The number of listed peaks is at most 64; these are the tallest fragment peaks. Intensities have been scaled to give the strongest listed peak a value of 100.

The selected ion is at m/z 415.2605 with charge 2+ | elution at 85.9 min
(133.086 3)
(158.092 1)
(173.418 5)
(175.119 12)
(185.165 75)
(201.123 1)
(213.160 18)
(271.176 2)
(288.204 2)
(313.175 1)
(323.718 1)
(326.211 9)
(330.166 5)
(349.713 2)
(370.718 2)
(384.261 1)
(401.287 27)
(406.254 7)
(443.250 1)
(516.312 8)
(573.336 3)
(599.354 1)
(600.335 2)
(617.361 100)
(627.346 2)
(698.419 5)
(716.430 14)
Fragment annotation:
* 175.119 = y1
* 288.204 = y2
* 401.287 = y3
* 516.312 = y4
* 617.361 = y5
* 716.430 = y6
* 213.160 = b2
* 158.092 = y1-NH3
* 271.176 = y2-NH3
* 384.261 = y3-NH3
* 599.354 = y5-H2O
* 600.335 = y5-NH3
* 698.419 = y6-H2O
* 349.713 = y6-H2O^2
* 185.165 = a2
* 406.254 = precursor-H2O^2
* 201.123 = internal-VT
* 330.166 = internal-TDL
* 443.250 = internal-TDLI
Putative peptide: IVTDLIR
Certainty: 99%
Could also be: none
Mods: none; Molecular formula: C37H68N10O11; Intensity explained: 92%; Backbone bonds with an ion: 6 of 6; Protein: Stress-70 protein, mitochondrial (HSPA9, P38646); Taxon: Homo sapiens; Observed mass: 828.506 Da; Specificity: one end was not made by the enzyme; Order taken from the database: none

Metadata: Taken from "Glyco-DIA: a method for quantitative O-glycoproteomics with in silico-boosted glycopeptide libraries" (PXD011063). The biological material was derived from Homo sapiens. Serum digested with trypsin after RapiGest, reduction and alkylation; C18 cleanup; neuraminidase desialylation; Jacalin lectin weak affinity chromatography for T/Tn glycopeptides; high-pH fractionation; Orbitrap Fusion HCD DDA. Recorded for this sample: material: serum; depletion: top 12 abundant proteins depleted; extract: Jacalin lectin enrichment (T/Tn glycopeptides), high-pH fractionated. Proteins were subjected to digestion with trypsin. Tandem mass spectra were obtained on Orbitrap Fusion by means of HCD fragmentation.